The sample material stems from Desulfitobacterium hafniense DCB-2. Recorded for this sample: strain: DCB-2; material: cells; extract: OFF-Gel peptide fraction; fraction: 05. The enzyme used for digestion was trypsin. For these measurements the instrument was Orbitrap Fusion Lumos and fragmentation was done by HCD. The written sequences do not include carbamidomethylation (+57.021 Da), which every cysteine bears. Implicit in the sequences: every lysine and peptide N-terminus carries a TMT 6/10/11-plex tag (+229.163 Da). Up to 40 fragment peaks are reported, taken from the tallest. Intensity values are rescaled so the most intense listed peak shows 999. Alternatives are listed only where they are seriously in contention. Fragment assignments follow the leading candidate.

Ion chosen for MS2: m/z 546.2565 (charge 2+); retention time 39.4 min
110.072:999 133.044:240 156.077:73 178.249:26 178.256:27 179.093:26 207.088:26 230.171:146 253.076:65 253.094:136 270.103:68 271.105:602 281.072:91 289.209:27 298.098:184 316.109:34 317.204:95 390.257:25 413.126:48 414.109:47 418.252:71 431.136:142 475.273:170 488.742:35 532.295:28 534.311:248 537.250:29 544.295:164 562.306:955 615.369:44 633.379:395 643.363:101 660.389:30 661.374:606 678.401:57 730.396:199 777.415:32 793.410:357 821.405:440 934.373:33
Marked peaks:
271.105  y2 +HD
431.136  y3 +C
317.204  b1 +S
418.252  b2 +T
475.273  b3 +G
562.306  b4 +S
661.374  b5 +V
821.405  b6 +C
253.094  y2-18
413.126  y3-18
544.295  b4-18
643.363  b5-18
289.209  a1
390.257  a2
534.311  a4
633.379  a5
793.410  a6
537.250  p-18^2
270.103  internal-CH-28
298.098  internal-CH
110.072  imm. H
133.044  imm. C(cam)
230.171  intact tag
Match: STGSVCHD - confident
Modifications: only the fixed ones
Matched intensity: 88%
Order not fixed by the main ion series: H7-D8